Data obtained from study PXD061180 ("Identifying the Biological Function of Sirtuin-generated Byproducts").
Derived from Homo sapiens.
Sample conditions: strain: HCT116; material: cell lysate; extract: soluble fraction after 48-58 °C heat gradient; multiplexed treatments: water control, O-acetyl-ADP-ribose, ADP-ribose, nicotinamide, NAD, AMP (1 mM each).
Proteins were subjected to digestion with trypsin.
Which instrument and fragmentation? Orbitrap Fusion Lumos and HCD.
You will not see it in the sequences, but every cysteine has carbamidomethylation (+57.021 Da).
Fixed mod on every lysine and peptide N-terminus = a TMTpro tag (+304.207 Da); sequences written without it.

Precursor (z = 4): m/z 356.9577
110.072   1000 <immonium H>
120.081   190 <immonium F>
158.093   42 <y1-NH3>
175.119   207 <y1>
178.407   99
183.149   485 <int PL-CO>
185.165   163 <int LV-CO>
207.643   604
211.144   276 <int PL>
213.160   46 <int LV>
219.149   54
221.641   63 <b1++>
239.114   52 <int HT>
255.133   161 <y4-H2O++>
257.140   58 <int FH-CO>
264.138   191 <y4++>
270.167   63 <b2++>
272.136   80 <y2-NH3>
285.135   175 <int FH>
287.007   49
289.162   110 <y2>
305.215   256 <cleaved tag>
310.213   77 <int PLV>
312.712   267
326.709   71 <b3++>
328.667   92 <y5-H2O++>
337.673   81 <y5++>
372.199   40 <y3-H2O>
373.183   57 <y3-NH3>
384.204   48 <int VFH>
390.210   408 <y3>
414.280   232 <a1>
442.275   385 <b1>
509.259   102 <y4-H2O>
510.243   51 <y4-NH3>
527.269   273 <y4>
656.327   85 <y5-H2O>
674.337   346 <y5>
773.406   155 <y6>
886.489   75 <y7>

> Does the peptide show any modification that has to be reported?
No modification to report.

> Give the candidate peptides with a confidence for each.
HPLVFHTNR
Reliability: firm, 99%
Not ruled out: none

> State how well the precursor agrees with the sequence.
We calculate m/z 356.9575, so the error is +0.6 ppm.

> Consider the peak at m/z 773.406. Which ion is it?
m/z 773.406 is y6: the last 6 residues (VFHTNR), charge 1+.

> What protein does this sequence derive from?
GTP-binding nuclear protein Ran (RAN, P62826), residues 48 to 56.